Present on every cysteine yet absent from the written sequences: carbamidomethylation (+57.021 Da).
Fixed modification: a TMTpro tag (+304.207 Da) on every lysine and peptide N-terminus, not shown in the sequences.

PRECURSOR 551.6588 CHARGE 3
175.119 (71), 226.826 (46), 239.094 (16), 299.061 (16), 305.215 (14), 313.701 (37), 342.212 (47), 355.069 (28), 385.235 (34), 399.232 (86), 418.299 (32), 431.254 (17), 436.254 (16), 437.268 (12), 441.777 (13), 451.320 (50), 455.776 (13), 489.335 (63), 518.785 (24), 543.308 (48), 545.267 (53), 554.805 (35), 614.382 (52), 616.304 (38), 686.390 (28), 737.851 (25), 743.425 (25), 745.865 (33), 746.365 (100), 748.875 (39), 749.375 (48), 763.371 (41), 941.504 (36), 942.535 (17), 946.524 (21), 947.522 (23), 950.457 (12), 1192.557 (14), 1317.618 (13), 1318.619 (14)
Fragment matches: y1 451.320, y2 614.382, y3 743.425, b1 418.299, b2 489.335, b3(2+) 313.701, b4(2+) 342.212, b5(2+) 399.232, b6(2+) 455.776, intact tag 305.215
Top hit: LAHGNLEYK
Estimated confidence: firm
Close rivals: none in contention
Modifications: only the fixed ones; Molecular formula: C63[13C]14H123N15[15N]4O20; Calculated monoisotopic mass: 1651.9543 Da; Precursor mass error: +0.2 ppm; Explained intensity: 31%; Cleavages seen: 8 of 8

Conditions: Enzyme used for proteolysis: trypsin. Instrument for these spectra: Orbitrap Fusion Lumos.